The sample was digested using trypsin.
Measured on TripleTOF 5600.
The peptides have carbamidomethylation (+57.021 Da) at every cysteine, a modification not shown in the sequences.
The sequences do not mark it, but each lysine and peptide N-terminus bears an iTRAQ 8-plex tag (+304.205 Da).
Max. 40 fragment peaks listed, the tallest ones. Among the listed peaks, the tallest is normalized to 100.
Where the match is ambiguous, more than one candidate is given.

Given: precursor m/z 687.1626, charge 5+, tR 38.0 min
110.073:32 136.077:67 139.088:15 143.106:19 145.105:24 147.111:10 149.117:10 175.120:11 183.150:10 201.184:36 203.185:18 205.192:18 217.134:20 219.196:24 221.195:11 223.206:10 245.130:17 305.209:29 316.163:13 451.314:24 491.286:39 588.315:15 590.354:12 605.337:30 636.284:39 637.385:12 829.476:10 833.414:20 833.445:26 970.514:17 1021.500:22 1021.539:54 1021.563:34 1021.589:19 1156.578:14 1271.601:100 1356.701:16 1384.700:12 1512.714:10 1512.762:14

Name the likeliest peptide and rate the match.
WVGADHADDIQYVFGKPFATPLGYR
Est. probability: 99%

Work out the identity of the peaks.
[(110.073, "Imm-H"), (136.077, "Imm-Y"), (175.120, "y1"), (217.134, "int. PF-CO"), (245.130, "int. PF"), (491.286, "b1"), (588.315, "y5-NH3"), (590.354, "b2"), (605.337, "y5"), (829.476, "y12++"), (833.445, "b5"), (970.514, "b6"), (1021.539, "y9"), (1156.578, "b8"), (1271.601, "b9"), (1384.700, "b10"), (1512.762, "b11")]

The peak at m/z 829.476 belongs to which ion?
Peak m/z 829.476 -> y12++: the last 12 residues (FGKPFATPLGYR), charge 2+.

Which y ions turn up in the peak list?
y1, y5, y9 and y12.

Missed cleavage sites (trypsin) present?
No.